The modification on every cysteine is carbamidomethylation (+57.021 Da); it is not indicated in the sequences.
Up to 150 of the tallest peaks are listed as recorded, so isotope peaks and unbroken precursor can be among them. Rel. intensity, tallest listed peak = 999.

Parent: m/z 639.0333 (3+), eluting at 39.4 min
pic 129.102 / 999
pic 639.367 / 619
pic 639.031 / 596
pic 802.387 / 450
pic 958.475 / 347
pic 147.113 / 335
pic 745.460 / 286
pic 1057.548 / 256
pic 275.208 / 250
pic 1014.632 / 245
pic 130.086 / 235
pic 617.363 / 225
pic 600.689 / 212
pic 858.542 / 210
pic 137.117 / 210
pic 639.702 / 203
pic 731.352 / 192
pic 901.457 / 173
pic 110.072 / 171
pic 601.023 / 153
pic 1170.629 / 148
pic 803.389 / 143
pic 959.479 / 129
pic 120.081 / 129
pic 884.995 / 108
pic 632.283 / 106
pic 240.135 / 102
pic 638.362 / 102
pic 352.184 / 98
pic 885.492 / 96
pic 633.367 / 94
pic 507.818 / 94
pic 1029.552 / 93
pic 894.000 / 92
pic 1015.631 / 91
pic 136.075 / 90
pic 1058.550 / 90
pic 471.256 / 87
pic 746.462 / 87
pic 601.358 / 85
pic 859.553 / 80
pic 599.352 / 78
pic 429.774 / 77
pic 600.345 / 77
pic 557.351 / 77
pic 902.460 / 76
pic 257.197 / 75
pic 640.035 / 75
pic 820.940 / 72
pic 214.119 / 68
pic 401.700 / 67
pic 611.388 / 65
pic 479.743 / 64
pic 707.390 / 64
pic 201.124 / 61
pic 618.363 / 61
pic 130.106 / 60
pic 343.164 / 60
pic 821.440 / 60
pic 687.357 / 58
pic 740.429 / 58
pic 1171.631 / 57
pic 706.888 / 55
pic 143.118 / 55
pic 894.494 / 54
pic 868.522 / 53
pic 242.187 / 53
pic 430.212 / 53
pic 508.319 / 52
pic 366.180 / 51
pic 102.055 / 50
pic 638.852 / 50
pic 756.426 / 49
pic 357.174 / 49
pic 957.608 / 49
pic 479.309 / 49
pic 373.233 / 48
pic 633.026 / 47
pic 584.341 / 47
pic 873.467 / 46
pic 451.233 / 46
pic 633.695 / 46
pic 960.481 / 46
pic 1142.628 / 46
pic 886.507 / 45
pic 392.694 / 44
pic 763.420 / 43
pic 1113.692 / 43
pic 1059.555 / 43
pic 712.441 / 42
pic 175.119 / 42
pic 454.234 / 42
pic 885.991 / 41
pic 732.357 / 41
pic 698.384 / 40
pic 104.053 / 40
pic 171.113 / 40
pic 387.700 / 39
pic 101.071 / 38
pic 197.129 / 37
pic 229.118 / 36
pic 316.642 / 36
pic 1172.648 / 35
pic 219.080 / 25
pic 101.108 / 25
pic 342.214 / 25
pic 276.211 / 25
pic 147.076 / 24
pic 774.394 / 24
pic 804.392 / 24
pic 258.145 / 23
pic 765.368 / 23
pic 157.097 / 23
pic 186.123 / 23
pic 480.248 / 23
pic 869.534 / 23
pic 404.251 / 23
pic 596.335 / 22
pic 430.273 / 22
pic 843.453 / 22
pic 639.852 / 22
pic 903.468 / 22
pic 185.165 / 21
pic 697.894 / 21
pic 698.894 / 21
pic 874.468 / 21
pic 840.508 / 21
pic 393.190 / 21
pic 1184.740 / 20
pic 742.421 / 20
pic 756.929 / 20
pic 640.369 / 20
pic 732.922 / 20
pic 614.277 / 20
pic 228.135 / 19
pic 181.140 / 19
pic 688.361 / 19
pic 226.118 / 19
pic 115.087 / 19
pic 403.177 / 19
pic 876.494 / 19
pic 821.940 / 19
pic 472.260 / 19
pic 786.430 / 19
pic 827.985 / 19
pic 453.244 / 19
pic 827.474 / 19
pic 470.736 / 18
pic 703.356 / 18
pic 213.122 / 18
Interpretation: DMRQTVAVGVIKNVEKK
Certainty: 0.99
Alternatives: -
Mods: none; Chemical formula: C82H147N25O25S; From protein: Elongation factor 1-alpha 2 (EEF1A2, Q05639); Species: Homo sapiens; Precursor neutral mass: 1914.078 Da; Order taken from the database: M2-R3, Q4-T5
Interpreted peaks: 147.11 (y1) | 275.21 (y2) | 404.25 (y3) | 617.36 (y5) | 745.46 (y6) | 373.23 (y6(2+)) | 858.54 (y7) | 429.77 (y7(2+)) | 957.61 (y8) | 479.31 (y8(2+)) | 1014.63 (y9) | 507.82 (y9(2+)) | 1113.69 (y10) | 557.35 (y10(2+)) | 1184.74 (y11) | 600.69 (y16(3+)) | 403.18 (b3) | 632.28 (b5) | 316.64 (b5(2+)) | 731.35 (b6) | 366.18 (b6(2+)) | 802.39 (b7) | 401.70 (b7(2+)) | 901.46 (b8) | 451.23 (b8(2+)) | 958.48 (b9) | 479.74 (b9(2+)) | 1057.55 (b10) | 1170.63 (b11) | 706.89 (b13(2+)) | 756.43 (b14(2+)) | 820.94 (b15(2+)) | 885.00 (b16(2+)) | 129.10 (y1-18) | 130.09 (y1-17) | 257.20 (y2-18) | 599.35 (y5-18) | 614.28 (b5-18) | 357.17 (b6-18(2+)) | 392.69 (b7-18(2+)) | 393.19 (b7-17(2+)) | 470.74 (b9-18(2+)) | 219.08 (a2) | 703.36 (a6) | 774.39 (a7) | 873.47 (a8) | 1029.55 (a10) | 633.03 (prec-18(3+)) | 639.03 (prec(3+)) | 143.12 (internal VA-28) | 157.10 (internal VG) | 171.11 (internal VA) | 186.12 (internal NV-28) | 201.12 (internal TV) | 214.12 (internal NV) | 228.14 (internal AVG) | 229.12 (internal VE) | 240.14 (internal EK-18) | 242.19 (internal IK) | 258.15 (internal EK) | 342.21 (internal KNV) | 343.16 (internal NVE) | 471.26 (internal KNVE) | 101.07 (imm Q) | 101.11 (imm K) | 102.06 (imm E) | 104.05 (imm M) | 130.11 (y1-18+i) | 276.21 (y2+i) | 430.27 (y7(2+)+i) | 472.26 (internal KNVE+i) | 480.25 (b9(2+)+i) | 508.32 (y9(2+)+i) | 601.02 (y16(3+)+i) | 601.36 (y16(3+)+2i) | 618.36 (y5+i) | 639.37 (prec(3+)+i) | 639.70 (prec(3+)+2i) | 640.04 (prec(3+)+3i) | 707.39 (b13(2+)+i) | 732.36 (b6+i) | 746.46 (y6+i) | 756.93 (b14(2+)+i) | 803.39 (b7+i) | 804.39 (b7+2i) | 821.44 (b15(2+)+i) | 821.94 (b15(2+)+2i) | 859.55 (y7+i) | 874.47 (a8+i) | 885.49 (b16(2+)+i) | 885.99 (b16(2+)+2i) | 902.46 (b8+i) | 903.47 (b8+2i) | 959.48 (b9+i) | 960.48 (b9+2i) | 1015.63 (y9+i) | 1058.55 (b10+i) | 1059.56 (b10+2i) | 1171.63 (b11+i)

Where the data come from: This sample is of Homo sapiens origin. Conditions of this sample: strain: MCF-7; material: cell lysate; method: SILAC, Q Exactive; silac pair: MCF-7 vs MCF-7 control. The digest was prepared with trypsin. Fragmentation = HCD.